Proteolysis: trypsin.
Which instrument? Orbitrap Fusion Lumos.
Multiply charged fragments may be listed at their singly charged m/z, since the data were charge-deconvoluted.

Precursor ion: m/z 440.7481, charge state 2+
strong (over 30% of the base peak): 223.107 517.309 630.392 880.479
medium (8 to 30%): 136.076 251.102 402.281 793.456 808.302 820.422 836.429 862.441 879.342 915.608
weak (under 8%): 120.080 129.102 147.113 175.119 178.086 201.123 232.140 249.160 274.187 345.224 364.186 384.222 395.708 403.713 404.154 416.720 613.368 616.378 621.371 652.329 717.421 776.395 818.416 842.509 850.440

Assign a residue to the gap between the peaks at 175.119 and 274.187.
The step is 99.068; valine (V) has residue mass 99.068 and matches it.

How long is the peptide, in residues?
Residue count: 7.

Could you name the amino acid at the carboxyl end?
Arginine (R)

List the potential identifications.
1. SYLDKVR - 99%

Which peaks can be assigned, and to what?
175.119 -> y1 +R, 274.187 -> y2 +V, 402.281 -> y3 +K, 517.309 -> y4 +D, 630.392 -> y5 +L, 793.456 -> y6 +Y, 251.102 -> b2 +SY, 364.186 -> b3 +L, 613.368 -> y5-NH3, 223.107 -> a2, 136.076 -> Y immonium

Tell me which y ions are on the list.
y1, y2, y3, y4, y5 and y6.

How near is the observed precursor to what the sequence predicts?
Taking 440.7480 as the calculated m/z, the error equals +0.3 ppm.